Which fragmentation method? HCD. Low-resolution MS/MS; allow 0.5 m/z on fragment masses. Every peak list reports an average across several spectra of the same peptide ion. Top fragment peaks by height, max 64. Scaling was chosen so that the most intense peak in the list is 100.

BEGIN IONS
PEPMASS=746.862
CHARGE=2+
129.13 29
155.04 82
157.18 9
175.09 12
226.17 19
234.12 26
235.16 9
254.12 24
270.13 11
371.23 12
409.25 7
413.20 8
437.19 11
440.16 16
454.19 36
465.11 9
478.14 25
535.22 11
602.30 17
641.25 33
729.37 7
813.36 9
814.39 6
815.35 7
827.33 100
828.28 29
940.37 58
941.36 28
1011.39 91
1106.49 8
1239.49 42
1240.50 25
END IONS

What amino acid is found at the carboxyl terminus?
Lysine (K).

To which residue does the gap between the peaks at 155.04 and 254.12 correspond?
The spacing of 99.08 matches valine (V), whose residue mass is 99.07.

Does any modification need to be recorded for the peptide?
No reportable modification.

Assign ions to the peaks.
234.12	y2 +SK
478.14	y4 +DE
641.25	y5 +Y
827.33	y7 +GE
940.37	y8 +I
1011.39	y9 +A
1239.49	y11 +DI
155.04	b2 +GP
254.12	b3 +V
129.13	y1-H2O
1106.49	y10-H2O
535.22	b6-H2O
226.17	a3
454.19	a5
828.28	y7 isotope
941.36	y8 isotope
1240.50	y11 isotope

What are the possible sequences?
GPVDIAIGEYDESK 99%

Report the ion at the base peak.
For m/z 827.33, the assignment is y7: the last 7 residues (GEYDESK), charge 1+.

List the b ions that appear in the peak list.
b2 and b3.

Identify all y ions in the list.
y2, y4, y5, y7, y8, y9 and y11.

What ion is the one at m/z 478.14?
It is y4 at m/z 478.14: the last 4 residues (DESK), charge 1+.